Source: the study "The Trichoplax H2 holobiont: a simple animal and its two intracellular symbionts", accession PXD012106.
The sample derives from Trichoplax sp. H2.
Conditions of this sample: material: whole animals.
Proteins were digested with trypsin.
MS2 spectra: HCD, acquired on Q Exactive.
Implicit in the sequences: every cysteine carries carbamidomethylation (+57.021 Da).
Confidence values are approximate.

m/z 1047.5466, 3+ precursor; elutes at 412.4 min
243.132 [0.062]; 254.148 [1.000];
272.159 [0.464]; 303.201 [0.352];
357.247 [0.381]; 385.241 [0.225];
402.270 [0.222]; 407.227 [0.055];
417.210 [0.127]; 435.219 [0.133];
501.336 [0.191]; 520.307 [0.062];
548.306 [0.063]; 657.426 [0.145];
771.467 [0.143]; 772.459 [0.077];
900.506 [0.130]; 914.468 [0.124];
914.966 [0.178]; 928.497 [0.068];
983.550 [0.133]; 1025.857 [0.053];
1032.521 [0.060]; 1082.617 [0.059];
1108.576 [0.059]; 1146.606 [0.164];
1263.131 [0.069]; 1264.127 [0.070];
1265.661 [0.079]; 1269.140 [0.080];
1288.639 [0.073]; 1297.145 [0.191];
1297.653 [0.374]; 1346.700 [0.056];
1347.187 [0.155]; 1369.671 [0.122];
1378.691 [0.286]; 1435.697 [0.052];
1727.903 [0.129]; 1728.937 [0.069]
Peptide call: LSAIYGGTYMLDKPIEELVM[Oxidation]ENGVVVGVK, probable, 90%
Formula: C141H230N32O44S2
Monoisotopic mass: 3139.6185 Da
Precursor error: -0.2 ppm
Matched intensity: 79%
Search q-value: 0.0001
Observed mass: 3139.618 Da
Order not fixed by the main ion series: L1-A3, G6-D12, P14-L18, V19-M20, G23-V24, G27-K29
Fragment matches: y3 = 303.201, y4 = 402.270, y5 = 501.336, y7 = 657.426, y8 = 771.467, y9 = 900.506, y11 = 1146.606, y16 = 1727.903, y17++ = 928.497, y24++ = 1297.145, y25++ = 1378.691, b3 = 272.159, b4 = 385.241, b5 = 548.306, y10-CH4SO = 983.550, y11-CH4SO = 1082.617, y24-NH3++ = 1288.639, y25-H2O++ = 1369.671, b3-H2O = 254.148, a4 = 357.247, a5 = 520.307, IE internal = 243.132, SAIY internal = 435.219, y24++ isotope = 1297.653